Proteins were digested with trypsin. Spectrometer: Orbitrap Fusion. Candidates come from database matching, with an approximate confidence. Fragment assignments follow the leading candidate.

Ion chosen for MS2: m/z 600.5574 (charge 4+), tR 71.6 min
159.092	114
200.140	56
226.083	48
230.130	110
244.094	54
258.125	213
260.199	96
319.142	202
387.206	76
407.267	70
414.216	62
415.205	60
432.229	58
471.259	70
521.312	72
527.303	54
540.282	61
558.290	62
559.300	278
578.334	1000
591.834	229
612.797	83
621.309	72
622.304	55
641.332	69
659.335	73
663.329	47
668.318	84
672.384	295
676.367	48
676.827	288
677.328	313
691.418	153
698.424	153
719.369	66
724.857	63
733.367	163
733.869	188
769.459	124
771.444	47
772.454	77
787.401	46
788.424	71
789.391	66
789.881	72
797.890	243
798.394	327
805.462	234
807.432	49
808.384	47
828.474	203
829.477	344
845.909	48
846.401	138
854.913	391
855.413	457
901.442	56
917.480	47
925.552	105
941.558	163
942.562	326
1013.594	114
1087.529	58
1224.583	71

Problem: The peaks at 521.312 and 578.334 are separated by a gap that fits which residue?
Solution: That is a gap of 57.022, so it matches glycine (G) (residue mass 57.021).

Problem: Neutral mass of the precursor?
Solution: Taking the proton mass 1.00728 off the m/z and then multiplying by 4 gives 2398.200 Da.

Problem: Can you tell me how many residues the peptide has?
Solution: Number of residues: 20.

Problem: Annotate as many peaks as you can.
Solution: immonium W at 159.092 | int. NE-18 at 226.083 | int. NE at 244.094 | y2 at 260.199 | int. GNF at 319.142 | y3 at 407.267 | int. IGNF at 432.229 | b4 at 471.259 | y4 at 521.312 | b5-18 at 540.282 | b5 at 558.290 | y5 at 578.334 | b10(2+) at 612.797 | b6-18 at 641.332 | b6 at 659.335 | b11-17(2+) at 668.318 | b11(2+) at 676.827 | b11(2+) 13C at 677.328 | y6 at 691.418 | b12-17(2+) at 724.857 | b12(2+) at 733.367 | b12(2+) 13C at 733.869 | b7 at 787.401 | b13(2+) at 797.890 | b13(2+) 13C at 798.394 | y7 at 805.462 | b14-18(2+) at 845.909 | b14-17(2+) at 846.401 | b14(2+) at 854.913 | b14(2+) 13C at 855.413 | b8 at 901.442 | y8-17 at 917.480 | b9 at 1087.529 | b10 at 1224.583

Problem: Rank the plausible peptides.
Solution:
- KVNESTQNWHQLENIGNFIK	99%

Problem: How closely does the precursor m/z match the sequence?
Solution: The calculated m/z comes out at 600.5580, for an error of -1.0 ppm.